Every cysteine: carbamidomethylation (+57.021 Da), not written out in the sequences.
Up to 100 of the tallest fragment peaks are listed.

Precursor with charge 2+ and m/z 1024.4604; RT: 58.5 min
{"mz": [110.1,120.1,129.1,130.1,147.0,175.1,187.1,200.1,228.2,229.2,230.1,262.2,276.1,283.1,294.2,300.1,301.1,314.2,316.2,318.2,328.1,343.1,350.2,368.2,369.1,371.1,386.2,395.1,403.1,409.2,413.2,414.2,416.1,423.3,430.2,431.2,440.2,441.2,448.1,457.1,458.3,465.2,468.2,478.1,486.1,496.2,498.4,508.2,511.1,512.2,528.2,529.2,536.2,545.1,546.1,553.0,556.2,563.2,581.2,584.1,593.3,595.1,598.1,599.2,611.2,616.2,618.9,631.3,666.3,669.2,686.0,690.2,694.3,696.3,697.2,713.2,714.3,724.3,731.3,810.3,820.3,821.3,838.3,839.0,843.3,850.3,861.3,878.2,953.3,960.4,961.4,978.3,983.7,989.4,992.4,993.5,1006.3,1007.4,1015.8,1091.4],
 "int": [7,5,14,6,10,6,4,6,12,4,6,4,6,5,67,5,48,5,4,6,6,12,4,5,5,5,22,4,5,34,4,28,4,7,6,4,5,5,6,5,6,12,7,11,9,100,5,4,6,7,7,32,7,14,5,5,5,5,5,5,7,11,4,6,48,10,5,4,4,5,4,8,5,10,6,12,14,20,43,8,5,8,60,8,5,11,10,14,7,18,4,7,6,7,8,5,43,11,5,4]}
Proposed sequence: NDGCHLLFIQCPQCASK (0.90)
Monoisotopic mass: 2046.9074 Da
Precursor error: -0.6 ppm
Bonds covered: 9 of 16
Observed mass: 2046.906 Da
Residues the ladder does not order: N1-D2, G3-H5, I9-Q10, C14-S16
Marked peaks:
mz,ion
147.0,y1
465.2,y4
593.3,y5
690.2,y6
850.3,y7
1091.4,y9
230.1,b2
584.1,b5
810.3,b7
129.1,y1-18
960.4,y8-18
430.2,b4-17
556.2,a5
669.2,a6
110.1,Imm-H
120.1,Imm-F

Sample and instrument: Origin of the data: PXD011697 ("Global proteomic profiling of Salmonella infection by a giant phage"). The biological material was derived from Salmonella phage SPN3US. The sample: material: cells; medium: M9CA medium with glucose. Digested with trypsin. Spectra were acquired on Orbitrap Fusion Lumos. MS2 resolution: low (0.5 m/z tolerance).